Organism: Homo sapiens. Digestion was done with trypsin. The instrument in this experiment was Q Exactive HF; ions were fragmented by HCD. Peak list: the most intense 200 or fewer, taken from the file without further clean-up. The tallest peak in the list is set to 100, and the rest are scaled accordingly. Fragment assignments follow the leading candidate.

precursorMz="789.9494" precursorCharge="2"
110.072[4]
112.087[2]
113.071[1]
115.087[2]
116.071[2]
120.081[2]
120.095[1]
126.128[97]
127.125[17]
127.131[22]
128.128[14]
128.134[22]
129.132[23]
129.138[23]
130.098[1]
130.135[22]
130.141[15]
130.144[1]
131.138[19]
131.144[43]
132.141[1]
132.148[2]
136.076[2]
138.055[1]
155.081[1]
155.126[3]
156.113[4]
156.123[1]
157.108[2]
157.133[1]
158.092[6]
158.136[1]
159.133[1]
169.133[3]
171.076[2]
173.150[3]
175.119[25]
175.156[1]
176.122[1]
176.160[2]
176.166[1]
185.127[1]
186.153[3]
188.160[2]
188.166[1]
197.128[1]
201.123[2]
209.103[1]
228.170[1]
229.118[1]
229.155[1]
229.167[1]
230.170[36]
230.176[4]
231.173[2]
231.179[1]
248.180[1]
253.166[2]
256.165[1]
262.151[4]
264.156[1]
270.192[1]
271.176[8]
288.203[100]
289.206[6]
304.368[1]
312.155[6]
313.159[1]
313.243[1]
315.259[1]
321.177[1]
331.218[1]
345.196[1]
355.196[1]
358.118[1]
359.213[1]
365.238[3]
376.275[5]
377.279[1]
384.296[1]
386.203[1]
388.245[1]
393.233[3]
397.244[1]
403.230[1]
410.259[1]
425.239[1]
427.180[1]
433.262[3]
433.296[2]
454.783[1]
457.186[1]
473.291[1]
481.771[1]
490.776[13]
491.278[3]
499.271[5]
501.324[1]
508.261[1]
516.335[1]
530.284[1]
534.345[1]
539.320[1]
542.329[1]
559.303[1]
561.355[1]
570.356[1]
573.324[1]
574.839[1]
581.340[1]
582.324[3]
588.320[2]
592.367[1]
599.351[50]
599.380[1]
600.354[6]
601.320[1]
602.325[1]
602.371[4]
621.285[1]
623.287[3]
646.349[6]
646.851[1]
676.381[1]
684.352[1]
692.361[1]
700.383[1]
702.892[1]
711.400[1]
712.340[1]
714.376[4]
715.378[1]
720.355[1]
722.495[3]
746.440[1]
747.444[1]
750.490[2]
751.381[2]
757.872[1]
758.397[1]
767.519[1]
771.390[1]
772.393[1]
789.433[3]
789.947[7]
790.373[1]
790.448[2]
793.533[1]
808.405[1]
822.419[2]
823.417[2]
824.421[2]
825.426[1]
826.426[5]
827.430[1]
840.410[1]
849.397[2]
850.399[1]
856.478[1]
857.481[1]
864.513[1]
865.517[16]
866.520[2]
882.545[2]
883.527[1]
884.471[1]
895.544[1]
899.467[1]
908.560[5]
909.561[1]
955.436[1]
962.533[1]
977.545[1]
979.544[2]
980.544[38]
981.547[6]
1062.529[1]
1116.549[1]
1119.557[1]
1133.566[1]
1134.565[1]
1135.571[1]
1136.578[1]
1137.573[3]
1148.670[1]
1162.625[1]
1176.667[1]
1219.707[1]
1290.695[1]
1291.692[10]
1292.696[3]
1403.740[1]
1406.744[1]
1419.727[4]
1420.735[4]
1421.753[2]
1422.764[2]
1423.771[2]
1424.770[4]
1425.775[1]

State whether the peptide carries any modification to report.
Yes, the peptide has a TMT 6/10/11-plex tag on the N-terminus and a TMT 6/10/11-plex tag on K2.

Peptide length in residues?
Number of residues: 9.

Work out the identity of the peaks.
175.119 y1 +R, 288.203 y2 +L, 403.230 y3 +D, 599.351 y5 +PV, 714.376 y6 +D, 393.233 b1 +[TMT6plex]-Y, 750.490 b2 +K[TMT6plex], 865.517 b3 +D, 980.544 b4 +D, 490.776 b4++, 1176.667 b6 +PV, 1291.692 b7 +D, 646.349 b7++, 702.892 b8++ +L, 157.108 y1-H2O, 158.092 y1-NH3, 270.192 y2-H2O, 271.176 y2-NH3, 386.203 y3-NH3, 581.340 y5-H2O, 582.324 y5-NH3, 962.533 b4-H2O, 481.771 b4-H2O++, 365.238 a1, 722.495 a2, 1148.670 a6, 789.947 precursor++, 169.133 internal PV-CO, 197.128 internal PV, 201.123 internal DL-CO, 229.118 internal DL, 312.155 internal DPV, 425.239 internal PVDL, 427.180 internal DDPV, 473.291 internal K[TMT6plex]D, 588.320 internal K[TMT6plex]DD, 112.087 immonium R-NH3, 136.076 immonium Y, 230.170 intact tag, 126.128 reporter, 127.125 reporter, 127.131 reporter, 128.128 reporter, 128.134 reporter, 129.132 reporter, 129.138 reporter, 130.135 reporter, 130.141 reporter, 130.144 reporter, 131.138 reporter, 131.144 reporter, 132.141 reporter isotope, 132.148 reporter isotope, 176.122 y1 isotope, 231.173 intact tag isotope, 289.206 y2 isotope, 313.159 internal DPV isotope, 491.278 b4++ isotope, 600.354 y5 isotope, 646.851 b7++ isotope, 715.378 y6 isotope, 790.448 precursor++ isotope, 866.520 b3 isotope, 981.547 b4 isotope, 1292.696 b7 isotope

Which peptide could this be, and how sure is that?
[TMT6plex]-YK[TMT6plex]DDPVDLR (99%)

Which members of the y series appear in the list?
y1, y2, y3, y5 and y6.

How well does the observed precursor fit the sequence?
A theoretical m/z of 789.9482 puts the error at +1.5 ppm.

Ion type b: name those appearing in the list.
b1, b2, b3, b4, b6, b7 and b8.